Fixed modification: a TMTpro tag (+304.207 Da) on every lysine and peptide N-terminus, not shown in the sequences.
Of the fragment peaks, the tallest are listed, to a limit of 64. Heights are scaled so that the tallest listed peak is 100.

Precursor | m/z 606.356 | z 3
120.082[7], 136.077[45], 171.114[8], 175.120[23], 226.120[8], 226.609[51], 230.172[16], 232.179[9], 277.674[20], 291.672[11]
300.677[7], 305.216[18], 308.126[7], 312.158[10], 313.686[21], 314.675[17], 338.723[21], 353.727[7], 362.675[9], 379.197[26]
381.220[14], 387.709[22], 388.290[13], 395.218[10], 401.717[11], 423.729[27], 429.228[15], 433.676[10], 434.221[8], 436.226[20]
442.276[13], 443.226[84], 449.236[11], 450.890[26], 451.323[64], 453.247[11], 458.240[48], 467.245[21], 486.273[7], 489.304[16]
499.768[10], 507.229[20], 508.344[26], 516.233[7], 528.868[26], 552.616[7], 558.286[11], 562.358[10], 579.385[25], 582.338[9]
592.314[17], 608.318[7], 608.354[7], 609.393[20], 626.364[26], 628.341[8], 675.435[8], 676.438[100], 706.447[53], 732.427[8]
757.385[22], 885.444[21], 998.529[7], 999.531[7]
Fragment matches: 451.323 = y1; 508.344 = y2; 609.393 = y3; 706.447 = y4; 353.727 = y4++; 442.276 = b1; 628.341 = b3; 314.675 = b3++; 757.385 = b4; 379.197 = b4++; 885.444 = b5; 443.226 = b5++; 998.529 = b6; 499.768 = b6++; 434.221 = b5-H2O++; 305.216 = cleaved tag; 999.531 = b6 13C
Sequence: HGEEQLIPTGK (99%)
Chemical formula: C68[13C]14H135N17[15N]4O24
Calculated mass: 1816.0340 Da
Share of listed intensity explained: 33%
Precursor neutral mass: 1816.046 Da
Residues the ladder does not order: G2-E3

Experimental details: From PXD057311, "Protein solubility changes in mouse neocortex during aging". Sample: Mus musculus. The protease used was trypsin. Which instrument and fragmentation? Orbitrap Exploris 480 and HCD.